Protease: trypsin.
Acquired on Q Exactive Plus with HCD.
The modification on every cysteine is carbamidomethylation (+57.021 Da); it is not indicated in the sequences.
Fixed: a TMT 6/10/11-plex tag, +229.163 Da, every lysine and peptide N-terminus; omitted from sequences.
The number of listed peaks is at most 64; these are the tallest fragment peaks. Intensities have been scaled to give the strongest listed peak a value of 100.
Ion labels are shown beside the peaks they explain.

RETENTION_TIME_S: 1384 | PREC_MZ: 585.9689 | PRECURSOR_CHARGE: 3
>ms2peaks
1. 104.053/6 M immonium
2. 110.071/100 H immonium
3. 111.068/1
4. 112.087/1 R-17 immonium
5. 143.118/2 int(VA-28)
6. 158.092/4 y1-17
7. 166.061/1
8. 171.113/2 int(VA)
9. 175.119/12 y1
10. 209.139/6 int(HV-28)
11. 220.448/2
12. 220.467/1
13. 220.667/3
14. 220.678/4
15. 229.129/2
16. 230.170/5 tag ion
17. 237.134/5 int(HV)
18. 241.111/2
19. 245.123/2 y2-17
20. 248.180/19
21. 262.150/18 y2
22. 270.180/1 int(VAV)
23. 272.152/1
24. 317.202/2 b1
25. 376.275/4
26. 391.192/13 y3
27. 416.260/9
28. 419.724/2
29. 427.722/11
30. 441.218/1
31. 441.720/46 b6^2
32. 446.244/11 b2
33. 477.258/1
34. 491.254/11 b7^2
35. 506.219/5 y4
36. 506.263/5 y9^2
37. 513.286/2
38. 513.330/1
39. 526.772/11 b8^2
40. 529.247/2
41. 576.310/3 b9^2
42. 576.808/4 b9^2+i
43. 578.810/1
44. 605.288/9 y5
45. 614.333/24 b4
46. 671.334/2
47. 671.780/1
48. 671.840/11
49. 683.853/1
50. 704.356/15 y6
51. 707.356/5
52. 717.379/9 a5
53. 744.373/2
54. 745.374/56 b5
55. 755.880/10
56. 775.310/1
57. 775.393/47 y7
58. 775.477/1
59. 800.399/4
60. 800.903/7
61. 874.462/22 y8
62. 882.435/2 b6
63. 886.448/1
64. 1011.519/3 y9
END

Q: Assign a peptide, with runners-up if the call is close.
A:
1) SEPAMHVAVVDESR (0.99)

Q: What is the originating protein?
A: OmpH family outer membrane protein (E8L03_09855, A0ABX6NF63), residues 89 to 102 (other genes whose proteins hold it: 1).

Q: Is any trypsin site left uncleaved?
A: No site was missed.

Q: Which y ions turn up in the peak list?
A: y1, y2, y3, y4, y5, y6, y7, y8 and y9.